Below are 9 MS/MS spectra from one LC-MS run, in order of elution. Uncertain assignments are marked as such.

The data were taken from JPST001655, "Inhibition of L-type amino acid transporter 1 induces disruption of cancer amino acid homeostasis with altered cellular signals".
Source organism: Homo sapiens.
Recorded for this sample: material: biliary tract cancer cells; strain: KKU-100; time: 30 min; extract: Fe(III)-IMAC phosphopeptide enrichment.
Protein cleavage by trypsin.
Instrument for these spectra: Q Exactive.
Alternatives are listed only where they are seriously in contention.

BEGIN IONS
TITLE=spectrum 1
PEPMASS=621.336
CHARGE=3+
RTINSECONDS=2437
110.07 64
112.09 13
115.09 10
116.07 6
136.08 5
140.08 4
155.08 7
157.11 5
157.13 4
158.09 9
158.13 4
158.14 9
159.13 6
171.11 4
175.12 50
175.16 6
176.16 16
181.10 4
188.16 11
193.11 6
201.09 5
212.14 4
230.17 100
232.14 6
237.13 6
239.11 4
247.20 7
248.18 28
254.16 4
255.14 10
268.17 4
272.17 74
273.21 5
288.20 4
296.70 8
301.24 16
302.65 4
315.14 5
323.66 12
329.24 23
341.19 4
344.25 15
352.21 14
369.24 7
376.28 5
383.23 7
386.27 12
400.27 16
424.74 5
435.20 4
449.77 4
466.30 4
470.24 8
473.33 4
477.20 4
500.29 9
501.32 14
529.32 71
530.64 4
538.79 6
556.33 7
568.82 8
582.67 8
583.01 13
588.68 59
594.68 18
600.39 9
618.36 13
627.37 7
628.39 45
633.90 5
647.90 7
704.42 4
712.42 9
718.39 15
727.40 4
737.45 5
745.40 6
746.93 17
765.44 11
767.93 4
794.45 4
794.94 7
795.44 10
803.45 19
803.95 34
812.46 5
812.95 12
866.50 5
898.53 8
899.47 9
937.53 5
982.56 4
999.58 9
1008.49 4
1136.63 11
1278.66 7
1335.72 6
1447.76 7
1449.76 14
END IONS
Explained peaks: 230.17 whole tag; 272.17 y2; 529.32 b3; 110.07 imm(H); 588.68 prec-H3PO4+++; 175.12 y1; 628.39 b4; 329.24 b1; 746.93 b10-H3PO4++; 400.27 b2; 301.24 a1; 718.39 y11-H3PO4++; 501.32 a3; 618.36 y9-H3PO4++; 112.09 imm(R-NH3); 1136.63 y8-H3PO4; 765.44 b5; 255.14 y2-NH3; 158.09 y1-NH3; 999.58 y7-H3PO4; 600.39 a4; 500.29 y7-H3PO4++; 712.42 b9++; 898.53 y6-H3PO4; 568.82 y8-H3PO4++; 470.24 y4-H3PO4; 383.23 b5++; 647.90 b8++; 237.13 int. VH; 157.11 y1-H2O; 201.09 int. AE; 937.53 b7; 866.50 b6; 737.45 a5; 424.74 b6-H2O++; 341.19 y3-H3PO4; 254.16 y2-H2O; 449.77 y6-H3PO4++; 239.11 int. HT
Rank 1: (tmt)-VAEVHTAK(tmt)ES(ph)PR
Confidence in the match: 99%
Alternatives: none found
Modifications: a TMT 6/10/11-plex tag on the N-terminus, a TMT 6/10/11-plex tag on K8 and phosphorylation on S10
Bonds covered: 11 of 11
Neutral mass: 1860.986 Da
Residues whose order the peaks leave open: none

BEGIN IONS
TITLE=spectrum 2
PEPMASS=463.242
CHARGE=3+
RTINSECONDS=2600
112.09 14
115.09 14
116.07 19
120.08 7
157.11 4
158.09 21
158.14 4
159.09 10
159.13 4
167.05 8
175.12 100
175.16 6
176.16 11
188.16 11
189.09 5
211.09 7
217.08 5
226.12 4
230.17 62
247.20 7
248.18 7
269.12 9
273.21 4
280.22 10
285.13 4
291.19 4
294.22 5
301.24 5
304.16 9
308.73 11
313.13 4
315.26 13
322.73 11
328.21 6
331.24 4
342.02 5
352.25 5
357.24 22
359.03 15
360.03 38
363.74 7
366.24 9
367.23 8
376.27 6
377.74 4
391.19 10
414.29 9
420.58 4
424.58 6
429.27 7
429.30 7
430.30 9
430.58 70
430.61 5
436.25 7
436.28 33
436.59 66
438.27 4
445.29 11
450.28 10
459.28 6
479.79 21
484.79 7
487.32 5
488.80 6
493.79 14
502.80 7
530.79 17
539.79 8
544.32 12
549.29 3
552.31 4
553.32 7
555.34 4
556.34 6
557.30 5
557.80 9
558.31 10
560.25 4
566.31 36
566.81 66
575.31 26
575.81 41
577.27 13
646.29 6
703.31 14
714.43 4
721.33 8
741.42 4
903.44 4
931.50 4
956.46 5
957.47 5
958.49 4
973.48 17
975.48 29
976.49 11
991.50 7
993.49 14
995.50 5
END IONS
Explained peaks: 175.12 y1; 430.58 prec-H3PO4+++; 230.17 whole tag; 357.24 b3-H3PO4++; 158.09 y1-NH3; 493.79 b5-H3PO4++; 112.09 imm(R-NH3); 703.31 y6-H3PO4; 577.27 y4; 322.73 b2++; 391.19 y3; 558.31 b6-H3PO4++; 450.28 b4-H3PO4++; 159.09 imm(W); 304.16 y2; 646.29 y5-H3PO4; 294.22 b1++; 157.11 y1-H2O; 560.25 y4-NH3
Rank 1: (tmt)-K(tmt)GS(ph)WSER
Confidence in the match: 99%
Alternatives: none found
Modifications: a TMT 6/10/11-plex tag on the N-terminus, a TMT 6/10/11-plex tag on K1 and phosphorylation on S3
Bonds covered: 6 of 6
Neutral mass: 1386.704 Da
Residues whose order the peaks leave open: none

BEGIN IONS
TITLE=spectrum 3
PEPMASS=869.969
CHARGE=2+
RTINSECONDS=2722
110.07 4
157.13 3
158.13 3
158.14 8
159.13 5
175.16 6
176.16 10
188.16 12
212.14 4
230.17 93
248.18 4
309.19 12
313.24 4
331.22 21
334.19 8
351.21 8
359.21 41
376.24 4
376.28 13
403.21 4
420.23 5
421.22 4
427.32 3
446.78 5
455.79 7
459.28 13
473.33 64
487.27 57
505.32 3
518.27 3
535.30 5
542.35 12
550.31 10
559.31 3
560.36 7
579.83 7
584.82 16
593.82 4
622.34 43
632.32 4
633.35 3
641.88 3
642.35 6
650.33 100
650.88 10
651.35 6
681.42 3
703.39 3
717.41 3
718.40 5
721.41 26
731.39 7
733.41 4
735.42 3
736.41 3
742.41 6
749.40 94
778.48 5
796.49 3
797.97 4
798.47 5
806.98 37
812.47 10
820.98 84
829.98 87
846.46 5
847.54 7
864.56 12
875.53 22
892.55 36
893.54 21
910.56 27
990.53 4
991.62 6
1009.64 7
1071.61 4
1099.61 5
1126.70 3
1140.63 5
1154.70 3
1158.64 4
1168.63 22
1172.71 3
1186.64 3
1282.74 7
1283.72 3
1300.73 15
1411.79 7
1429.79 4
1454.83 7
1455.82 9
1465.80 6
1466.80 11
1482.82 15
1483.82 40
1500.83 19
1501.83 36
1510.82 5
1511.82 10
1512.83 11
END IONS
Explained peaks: 650.33 b3; 749.40 b4; 230.17 whole tag; 820.98 prec-H3PO4++; 473.33 y2; 487.27 b2; 622.34 a3; 359.21 b1; 892.55 y6-H3PO4; 721.41 a4; 1168.63 b8-H3PO4; 331.22 a1; 584.82 b8-H3PO4++; 459.28 a2; 376.28 y1; 542.35 y3-H3PO4; 550.31 b7++; 351.21 int. PPR; 1282.74 y9-H3PO4; 731.39 b4-H2O; 991.62 y7-H3PO4; 446.78 y6-H3PO4++; 1099.61 b7; 846.46 b5; 632.32 b3-H2O; 990.53 y6; 1071.61 a7; 641.88 y9-H3PO4++; 633.35 b9-H3PO4++
Rank 1: (tmt)-EQYVPPRS(ph)PK(tmt)
Confidence in the match: 99%
Alternatives: none found
Modifications: a TMT 6/10/11-plex tag on the N-terminus, phosphorylation on S8 and a TMT 6/10/11-plex tag on K10
Bonds covered: 8 of 9
Neutral mass: 1737.923 Da
Residues whose order the peaks leave open: P6-R7

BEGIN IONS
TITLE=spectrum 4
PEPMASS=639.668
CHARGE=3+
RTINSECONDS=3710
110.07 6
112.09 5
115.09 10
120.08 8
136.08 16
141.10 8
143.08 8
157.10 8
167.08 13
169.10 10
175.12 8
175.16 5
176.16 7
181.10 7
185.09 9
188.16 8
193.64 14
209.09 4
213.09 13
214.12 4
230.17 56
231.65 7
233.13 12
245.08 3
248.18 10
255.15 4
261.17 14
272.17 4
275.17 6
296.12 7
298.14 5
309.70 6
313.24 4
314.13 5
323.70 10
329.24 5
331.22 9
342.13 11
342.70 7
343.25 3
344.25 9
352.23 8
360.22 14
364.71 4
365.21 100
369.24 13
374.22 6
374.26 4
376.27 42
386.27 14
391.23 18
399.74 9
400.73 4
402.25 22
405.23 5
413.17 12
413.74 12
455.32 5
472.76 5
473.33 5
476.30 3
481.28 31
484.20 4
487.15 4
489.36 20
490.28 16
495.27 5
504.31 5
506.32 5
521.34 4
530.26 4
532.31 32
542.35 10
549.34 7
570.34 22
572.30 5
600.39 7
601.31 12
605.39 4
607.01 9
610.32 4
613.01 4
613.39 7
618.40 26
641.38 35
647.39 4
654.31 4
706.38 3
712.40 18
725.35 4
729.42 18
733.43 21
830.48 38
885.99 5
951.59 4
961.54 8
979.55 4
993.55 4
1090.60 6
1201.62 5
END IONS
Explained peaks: 365.21 b4-H3PO4++; 230.17 whole tag; 376.27 y1; 830.48 y5; 532.31 b2-NH3; 618.40 y3; 733.43 y4; 489.36 y2; 729.42 b4-H3PO4; 136.08 imm(Y); 193.64 b1++; 386.27 b1; 413.74 b5-H3PO4++; 601.31 b8-H3PO4++; 342.13 int. PDE; 323.70 b3++; 607.01 prec-H3PO4+++; 600.39 y3-H2O; 549.34 b2; 275.17 b2++; 1090.60 y7; 112.09 imm(R-NH3); 495.27 b6-H3PO4++; 1201.62 b8-H3PO4; 993.55 y6; 521.34 a2
Rank 1: (tmt)-RYPT(ph)PYPDELK(tmt)
Confidence in the match: 99%
Alternatives: none found
Modifications: a TMT 6/10/11-plex tag on the N-terminus, phosphorylation on T4 and a TMT 6/10/11-plex tag on K11
Bonds covered: 10 of 10
Neutral mass: 1915.982 Da
Residues whose order the peaks leave open: none

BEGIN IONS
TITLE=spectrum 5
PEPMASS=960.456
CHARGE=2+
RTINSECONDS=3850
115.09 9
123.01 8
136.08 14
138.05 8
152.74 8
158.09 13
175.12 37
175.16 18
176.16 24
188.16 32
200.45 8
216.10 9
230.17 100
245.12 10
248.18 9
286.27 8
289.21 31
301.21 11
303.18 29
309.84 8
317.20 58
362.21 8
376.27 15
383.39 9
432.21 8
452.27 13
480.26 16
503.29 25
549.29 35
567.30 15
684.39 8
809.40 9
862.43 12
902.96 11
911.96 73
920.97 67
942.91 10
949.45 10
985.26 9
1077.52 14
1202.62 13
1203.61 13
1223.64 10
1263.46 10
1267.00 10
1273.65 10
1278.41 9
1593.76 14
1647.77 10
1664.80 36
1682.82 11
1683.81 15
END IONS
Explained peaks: 230.17 whole tag; 317.20 b1; 175.12 y1; 549.29 b3-H3PO4; 289.21 a1; 503.29 y4; 480.26 b2; 136.08 imm(Y); 1077.52 b9-H3PO4; 1203.61 y11 M+1; 452.27 a2; 158.09 y1-NH3; 1202.62 y11; 862.43 b7-H3PO4; 1273.65 y12; 949.45 b8-H3PO4; 245.12 y2-NH3
Rank 1: (tmt)-SYS(ph)AGNASQLEQLSR
Confidence in the match: 95%
Alternatives: none found
Modifications: a TMT 6/10/11-plex tag on the N-terminus and phosphorylation on S3
Bonds covered: 6 of 14
Neutral mass: 1918.897 Da
Residues whose order the peaks leave open: G5-E11, Q12-S14

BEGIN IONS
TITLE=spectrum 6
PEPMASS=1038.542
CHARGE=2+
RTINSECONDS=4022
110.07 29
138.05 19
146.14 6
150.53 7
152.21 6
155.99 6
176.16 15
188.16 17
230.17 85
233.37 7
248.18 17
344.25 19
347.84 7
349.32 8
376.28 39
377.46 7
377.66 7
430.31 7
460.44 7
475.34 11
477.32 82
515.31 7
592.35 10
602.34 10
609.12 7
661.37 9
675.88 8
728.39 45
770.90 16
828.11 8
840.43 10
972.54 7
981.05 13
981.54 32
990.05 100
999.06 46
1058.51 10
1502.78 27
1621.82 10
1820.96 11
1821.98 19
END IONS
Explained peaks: 230.17 whole tag; 477.32 y2; 728.39 b5-H3PO4; 376.28 y1; 602.34 b3; 592.35 y3; 515.31 b2
Rank 1: (tmt)-RESGS(ph)PYSVLVDTK(tmt)
Confidence in the match: 75%
Alternatives: (tmt)-RESGSPYS(ph)VLVDTK(tmt) (10%); something unlisted (15%)
The doubt is over which residue is modified.
Neutral mass: 2075.069 Da

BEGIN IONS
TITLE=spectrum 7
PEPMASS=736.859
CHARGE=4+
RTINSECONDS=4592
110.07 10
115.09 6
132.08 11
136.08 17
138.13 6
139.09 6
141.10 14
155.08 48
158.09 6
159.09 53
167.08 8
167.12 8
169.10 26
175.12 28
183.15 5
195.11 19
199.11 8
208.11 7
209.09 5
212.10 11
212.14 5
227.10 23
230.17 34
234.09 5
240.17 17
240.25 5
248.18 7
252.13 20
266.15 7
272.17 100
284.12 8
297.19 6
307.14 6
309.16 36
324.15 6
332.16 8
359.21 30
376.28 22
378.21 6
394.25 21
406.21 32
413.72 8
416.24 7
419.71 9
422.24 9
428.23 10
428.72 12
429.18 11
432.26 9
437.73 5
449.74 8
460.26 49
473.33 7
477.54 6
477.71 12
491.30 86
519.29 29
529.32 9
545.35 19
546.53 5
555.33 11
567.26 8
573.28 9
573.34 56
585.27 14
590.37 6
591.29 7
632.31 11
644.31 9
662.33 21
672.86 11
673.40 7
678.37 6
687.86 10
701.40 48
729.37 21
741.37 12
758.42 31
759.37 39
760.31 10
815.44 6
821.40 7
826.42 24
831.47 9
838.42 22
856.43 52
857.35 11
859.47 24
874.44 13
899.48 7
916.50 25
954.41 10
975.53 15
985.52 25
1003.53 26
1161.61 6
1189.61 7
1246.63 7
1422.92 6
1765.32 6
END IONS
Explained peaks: 272.17 y2; 573.34 b3; 159.09 imm(W); 856.43 y8-H3PO4; 460.26 b2; 155.08 int. GP; 701.40 b4; 759.37 y7-H3PO4; 309.16 int. PGPG; 230.17 whole tag; 406.21 int. PPGPG; 758.42 b5; 359.21 b1; 519.29 int. PPGPGI; 175.12 y1; 1003.53 b8; 169.10 int. PA; 916.50 b7; 985.52 b8-H2O; 859.47 b6; 227.10 int. PE; 662.33 y6-H3PO4; 252.13 int. PPG; 195.11 int. PP; 545.35 a3; 136.08 imm(Y); 975.53 a8; 141.10 int. PA-CO; 477.71 y8++; 428.72 y8-H3PO4++; 429.18 y7++; 212.10 int. GPG; 857.35 y7; 555.33 b3-H2O; 954.41 y8; 760.31 y6; 687.86 y14-H3PO4++; 428.23 y4-H3PO4; 831.47 a6; 432.26 a2; 422.24 int. PGPGI; 332.16 int. PAY; 167.12 int. PP-CO; 284.12 int. GPE; 199.11 int. PE-CO; 266.15 int. PPA; 673.40 a4; 591.29 y5-H3PO4; 1189.61 b9; 1246.63 b10; 1161.61 a9; 158.09 y1-NH3; 324.15 int. PEP; 209.09 int. PE-H2O
Rank 1: (tmt)-ETIQGTGSWGPEPPGPGIPPAYSS(ph)PR
Confidence in the match: 75%
Alternatives: (tmt)-ETIQGTGSWGPEPPGPGIPPAYS(ph)SPR (25%)
The doubt is over which residue is modified.
Neutral mass: 2943.407 Da

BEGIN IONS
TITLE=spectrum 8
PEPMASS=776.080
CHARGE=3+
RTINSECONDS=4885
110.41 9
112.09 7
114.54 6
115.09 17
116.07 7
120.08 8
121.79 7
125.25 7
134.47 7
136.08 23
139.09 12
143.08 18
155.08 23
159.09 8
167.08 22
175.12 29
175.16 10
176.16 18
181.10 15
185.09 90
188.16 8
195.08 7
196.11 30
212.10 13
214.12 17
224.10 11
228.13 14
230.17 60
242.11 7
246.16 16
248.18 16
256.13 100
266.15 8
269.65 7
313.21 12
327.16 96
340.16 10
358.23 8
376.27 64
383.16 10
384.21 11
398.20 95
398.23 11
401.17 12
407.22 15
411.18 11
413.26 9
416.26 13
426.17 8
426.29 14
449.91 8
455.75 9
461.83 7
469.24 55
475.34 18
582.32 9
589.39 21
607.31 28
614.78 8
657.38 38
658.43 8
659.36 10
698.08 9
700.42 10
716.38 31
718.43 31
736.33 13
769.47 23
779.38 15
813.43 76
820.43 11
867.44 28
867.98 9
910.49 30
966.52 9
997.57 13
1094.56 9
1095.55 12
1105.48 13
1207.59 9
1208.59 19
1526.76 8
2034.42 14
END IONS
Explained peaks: 376.27 y1; 230.17 whole tag; 718.43 y4; 607.31 b3-H2O; 867.44 b5; 769.47 b5-H3PO4; 589.39 y3; 475.34 y2; 426.29 b2-H3PO4; 997.57 b7-H3PO4; 416.26 y5++; 1095.55 b7; 411.18 b1; 700.42 y4-H2O; 966.52 b6
Rank 1: (tmt)-T(ph)ITLEVEPSDTIENVK(tmt)
Confidence in the match: 98%
Alternatives: none found
Modifications: a TMT 6/10/11-plex tag on the N-terminus, phosphorylation on T1 and a TMT 6/10/11-plex tag on K16
Bonds covered: 9 of 15
Neutral mass: 2325.218 Da
Residues whose order the peaks leave open: I2-E5, P8-T11

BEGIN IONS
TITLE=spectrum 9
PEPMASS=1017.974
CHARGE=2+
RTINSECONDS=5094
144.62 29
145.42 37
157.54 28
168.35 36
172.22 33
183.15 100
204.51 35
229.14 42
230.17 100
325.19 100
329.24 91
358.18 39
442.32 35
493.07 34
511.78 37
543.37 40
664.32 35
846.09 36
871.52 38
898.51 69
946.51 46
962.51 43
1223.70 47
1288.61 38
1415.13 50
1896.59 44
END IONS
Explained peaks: 230.17 whole tag; 329.24 b1; 898.51 b7-CH4SO; 962.51 b7; 543.37 b3; 442.32 b2
Rank 1: (tmt)-VLTQM(ox)GSPLNPIS(ph)S(ph)VS
Confidence in the match: 55%
Alternatives: (tmt)-VLTQM(ox)GS(ph)PLNPIS(ph)SVS (20%); (tmt)-VLTQM(ox)GS(ph)PLNPISS(ph)VS (10%); something unlisted (15%)
The doubt is over which residue is modified.
Neutral mass: 2033.933 Da